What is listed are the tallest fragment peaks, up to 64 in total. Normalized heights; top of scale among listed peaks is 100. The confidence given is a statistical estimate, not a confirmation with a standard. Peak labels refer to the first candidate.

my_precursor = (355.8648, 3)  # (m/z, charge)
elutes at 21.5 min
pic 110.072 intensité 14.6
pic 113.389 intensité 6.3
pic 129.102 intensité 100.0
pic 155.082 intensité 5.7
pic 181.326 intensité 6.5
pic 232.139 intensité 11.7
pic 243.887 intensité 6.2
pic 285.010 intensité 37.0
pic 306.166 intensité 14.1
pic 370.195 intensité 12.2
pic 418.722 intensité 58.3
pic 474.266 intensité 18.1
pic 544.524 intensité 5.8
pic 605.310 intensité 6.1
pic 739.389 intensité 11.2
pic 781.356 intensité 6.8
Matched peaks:
y8++ 418.722
y4 474.266
Imm-H 110.072
y5++ 306.166
y7++ 370.195
y2 232.139
y7 739.389
int. PG 155.082
Proposed peptide: TKPGAHLEGR
How sure: 99%
PTMs: none
Formula: C45H76N16O14
Error: -0.1 ppm
Share of listed intensity explained: 46%
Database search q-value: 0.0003
Neutral mass: 1064.573 Da
Order not shown by the fragments: T1-K2, G4-A5, L7-E8, G9-R10

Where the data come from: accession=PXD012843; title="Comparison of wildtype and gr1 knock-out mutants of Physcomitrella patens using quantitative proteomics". Sample source (organism): Physcomitrium patens. The sample: material: protonema; treatment: high light; time: 1 h; mixed genotypes: wild type background (plastid roGFP2 sensor line) and gr1 knockout. Cleaved with trypsin. Instrument and fragmentation method: Q Exactive, HCD.